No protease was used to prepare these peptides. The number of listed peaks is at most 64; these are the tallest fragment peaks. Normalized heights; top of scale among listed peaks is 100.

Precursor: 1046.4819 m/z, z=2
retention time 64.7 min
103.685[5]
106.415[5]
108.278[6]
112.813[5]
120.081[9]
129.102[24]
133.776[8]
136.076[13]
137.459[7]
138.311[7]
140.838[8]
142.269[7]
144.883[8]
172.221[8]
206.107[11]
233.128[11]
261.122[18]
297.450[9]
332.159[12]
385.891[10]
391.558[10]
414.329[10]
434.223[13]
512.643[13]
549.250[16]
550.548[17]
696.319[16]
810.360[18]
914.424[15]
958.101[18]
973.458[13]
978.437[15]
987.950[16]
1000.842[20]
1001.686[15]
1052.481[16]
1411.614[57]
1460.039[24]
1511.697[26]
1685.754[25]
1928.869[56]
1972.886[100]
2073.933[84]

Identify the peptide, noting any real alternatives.
YPFSSVTEEELNFDKGET (probable, 90%)

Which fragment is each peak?
1972.886 is b17, 1411.614 is y12, 1928.869 is y17, 810.360 is y7, 261.122 is b2, 1052.481 is y9, 696.319 is y6, 549.250 is y5, 434.223 is y4, 136.076 is imm(Y), 332.159 is PFS internal, 233.128 is a2, 120.081 is imm(F)

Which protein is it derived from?
NCK adaptor protein 2 (NCK2, F6QSD9), residues 230 to 247.

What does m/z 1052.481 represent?
The peak at m/z 1052.481 is the ion y9, which here means the last 9 residues (ELNFDKGET), charge 1+.

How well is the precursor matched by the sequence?
+8.2 ppm, based on a calculated m/z of 1046.4733.

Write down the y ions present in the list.
y4, y5, y6, y7, y9, y12 and y17.